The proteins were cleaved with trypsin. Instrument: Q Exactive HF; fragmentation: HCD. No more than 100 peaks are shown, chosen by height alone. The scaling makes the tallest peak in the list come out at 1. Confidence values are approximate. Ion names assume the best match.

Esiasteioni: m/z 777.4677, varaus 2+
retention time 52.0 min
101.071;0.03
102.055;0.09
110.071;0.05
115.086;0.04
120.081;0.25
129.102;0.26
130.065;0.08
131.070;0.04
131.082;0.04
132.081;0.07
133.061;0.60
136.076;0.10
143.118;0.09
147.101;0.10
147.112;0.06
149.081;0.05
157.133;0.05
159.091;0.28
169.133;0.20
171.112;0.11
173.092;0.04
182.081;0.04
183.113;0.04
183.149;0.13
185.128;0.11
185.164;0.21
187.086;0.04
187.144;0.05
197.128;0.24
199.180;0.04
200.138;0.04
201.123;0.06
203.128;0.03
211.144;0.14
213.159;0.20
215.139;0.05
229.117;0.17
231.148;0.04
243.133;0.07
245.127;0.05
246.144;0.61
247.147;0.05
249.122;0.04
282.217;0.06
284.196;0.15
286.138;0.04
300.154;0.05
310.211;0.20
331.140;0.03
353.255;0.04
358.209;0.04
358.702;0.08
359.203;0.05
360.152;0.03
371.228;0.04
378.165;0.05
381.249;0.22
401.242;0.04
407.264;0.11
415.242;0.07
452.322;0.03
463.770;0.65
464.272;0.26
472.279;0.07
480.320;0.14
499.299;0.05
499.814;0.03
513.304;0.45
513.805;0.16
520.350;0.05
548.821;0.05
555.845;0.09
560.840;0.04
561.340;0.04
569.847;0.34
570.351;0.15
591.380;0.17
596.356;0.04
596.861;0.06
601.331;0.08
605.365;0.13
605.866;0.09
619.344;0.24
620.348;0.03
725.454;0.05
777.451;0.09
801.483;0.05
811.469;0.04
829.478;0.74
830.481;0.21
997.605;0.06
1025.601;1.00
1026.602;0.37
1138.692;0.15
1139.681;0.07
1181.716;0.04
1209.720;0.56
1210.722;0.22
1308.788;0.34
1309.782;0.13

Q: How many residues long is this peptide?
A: 14 amino acid residues.

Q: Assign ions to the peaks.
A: 133.06 y1 +N; 246.14 y2 +I; 725.45 y7; 371.23 b3 +KIE; 472.28 b4 +T; 619.34 b5 +F; 829.48 b7 +PL; 415.24 b7++; 463.77 b8++ +P; 1025.60 b9 +V; 513.30 b9++; 1138.69 b10 +I; 569.85 b10++; 1209.72 b11 +A; 605.37 b11++; 1308.79 b12 +V; 229.12 y2-NH3; 601.33 b5-H2O; 811.47 b7-H2O; 560.84 b10-H2O++; 596.36 b11-H2O++; 801.48 a7; 997.61 a9; 143.12 AV-CO internal; 157.13 IA-CO internal; 169.13 PV-CO internal; 171.11 AV internal; 183.15 PL-CO internal; 185.13 IA internal; 185.16 VI-CO internal; 197.13 PV internal; 211.14 PL internal; 213.16 VI internal; 215.14 IE-CO internal; 243.13 IE internal; 245.13 FP internal; 249.12 TF internal; 284.20 VIA internal; 310.21 LPV internal; 358.21 FPL internal; 360.15 ETF-H2O internal; 378.17 ETF internal; 381.25 PVIA internal; 407.26 PLPV internal; 480.32 PVIAV internal; 520.35 PLPVI internal; 102.06 Imm-E; 120.08 Imm-F; 247.15 y2 iso1; 464.27 b8++ iso1; 513.81 b9++ iso1; 561.34 b10-H2O++ iso1; 570.35 b10++ iso1; 596.86 b11-H2O++ iso1; 605.87 b11++ iso1; 620.35 b5 iso1; 830.48 b7 iso1; 1026.60 b9 iso1; 1210.72 b11 iso1; 1309.78 b12 iso1

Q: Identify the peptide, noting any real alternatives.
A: KIETFPLPVIAVIN [99%]

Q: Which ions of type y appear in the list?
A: y1, y2 and y7.

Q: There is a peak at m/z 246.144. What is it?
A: The ion observed at m/z 246.144 is y2. It represents the last 2 residues (IN), charge 1+.